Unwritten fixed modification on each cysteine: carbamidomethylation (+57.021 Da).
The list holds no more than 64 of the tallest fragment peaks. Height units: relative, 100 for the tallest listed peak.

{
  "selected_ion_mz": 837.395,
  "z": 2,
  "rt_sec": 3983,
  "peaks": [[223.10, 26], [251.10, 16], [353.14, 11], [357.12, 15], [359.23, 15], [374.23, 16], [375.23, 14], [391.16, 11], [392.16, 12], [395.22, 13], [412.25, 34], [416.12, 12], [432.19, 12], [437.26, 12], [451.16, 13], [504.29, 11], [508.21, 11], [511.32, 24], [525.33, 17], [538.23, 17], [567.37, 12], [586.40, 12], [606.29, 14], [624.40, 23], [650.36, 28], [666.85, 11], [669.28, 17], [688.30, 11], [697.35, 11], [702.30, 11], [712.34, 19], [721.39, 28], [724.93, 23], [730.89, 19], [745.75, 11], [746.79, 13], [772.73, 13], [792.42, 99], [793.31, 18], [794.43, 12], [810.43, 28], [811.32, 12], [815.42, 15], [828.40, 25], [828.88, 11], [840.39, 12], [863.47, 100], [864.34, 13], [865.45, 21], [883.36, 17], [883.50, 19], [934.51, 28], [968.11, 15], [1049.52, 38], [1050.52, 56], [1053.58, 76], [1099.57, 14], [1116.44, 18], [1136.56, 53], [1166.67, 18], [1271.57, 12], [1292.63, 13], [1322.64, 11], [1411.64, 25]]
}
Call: SYTWSDAAAAFAGLSR - almost certain, 99%
Chemical formula: C75H108N20O24; Bond coverage: 10 of 15; Neutral mass: 1672.775 Da; Termini: one end was not made by the enzyme; Residues whose order the peaks leave open: S1-Y2, F11-G13, L14-R16
Fragment annotation: 223.10 (a2) | 251.10 (b2) | 375.23 (y3) | 538.23 (b4) | 650.36 (y6) | 712.34 (y14(2+)) | 721.39 (y7) | 792.42 (y8) | 793.31 (b7-18) | 811.32 (b7) | 828.40 (precursor-18(2+)) | 828.88 (precursor-17(2+)) | 863.47 (y9) | 864.34 (b8-18) | 934.51 (y10) | 1049.52 (y11) | 1136.56 (y12) | 1322.64 (y13)

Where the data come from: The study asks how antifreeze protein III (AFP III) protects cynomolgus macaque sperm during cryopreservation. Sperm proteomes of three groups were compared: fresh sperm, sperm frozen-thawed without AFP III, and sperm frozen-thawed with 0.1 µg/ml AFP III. Sample details: organism: Macaca fascicularis; material: sperm. Digest: trypsin. These spectra were measured on timsTOF Pro.